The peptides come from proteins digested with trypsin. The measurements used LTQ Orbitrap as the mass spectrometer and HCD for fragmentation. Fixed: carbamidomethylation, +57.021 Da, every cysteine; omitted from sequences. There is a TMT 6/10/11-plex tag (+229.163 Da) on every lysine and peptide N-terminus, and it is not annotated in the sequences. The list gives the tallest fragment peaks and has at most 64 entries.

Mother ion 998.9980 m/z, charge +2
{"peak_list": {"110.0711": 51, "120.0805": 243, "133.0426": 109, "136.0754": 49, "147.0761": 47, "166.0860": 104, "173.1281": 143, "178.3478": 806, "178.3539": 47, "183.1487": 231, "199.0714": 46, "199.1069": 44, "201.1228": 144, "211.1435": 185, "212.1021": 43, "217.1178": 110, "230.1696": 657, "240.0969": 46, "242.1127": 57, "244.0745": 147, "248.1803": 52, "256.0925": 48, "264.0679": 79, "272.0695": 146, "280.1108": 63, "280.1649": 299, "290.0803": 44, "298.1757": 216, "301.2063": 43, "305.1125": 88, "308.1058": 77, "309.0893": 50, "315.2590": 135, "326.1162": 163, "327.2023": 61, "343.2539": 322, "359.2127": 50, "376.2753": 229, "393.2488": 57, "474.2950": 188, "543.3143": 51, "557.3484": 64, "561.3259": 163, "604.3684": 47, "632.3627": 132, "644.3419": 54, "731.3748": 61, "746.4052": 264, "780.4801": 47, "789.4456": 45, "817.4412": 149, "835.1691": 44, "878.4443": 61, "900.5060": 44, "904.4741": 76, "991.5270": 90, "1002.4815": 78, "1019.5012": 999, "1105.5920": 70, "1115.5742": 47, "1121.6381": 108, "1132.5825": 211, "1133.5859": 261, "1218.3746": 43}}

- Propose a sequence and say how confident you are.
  {"LMSANASDLPLSIECF": 0.99}

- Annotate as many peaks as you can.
  1019.5012 b8, 230.1696 cleaved tag, 343.2539 b1, 280.1649 int. PLS-H2O, 746.4052 b5, 1133.5859 b9 M+1, 120.0805 F immonium, 298.1757 int. PLS, 1132.5825 b9, 474.2950 b2, 326.1162 y2, 561.3259 b3, 817.4412 b6, 315.2590 a1, 632.3627 b4, 133.0426 C(cam) immonium, 166.0860 y1, 1002.4815 b8-NH3, 308.1058 y2-H2O, 904.4741 b7, 543.3143 b3-H2O, 604.3684 a4, 789.4456 a6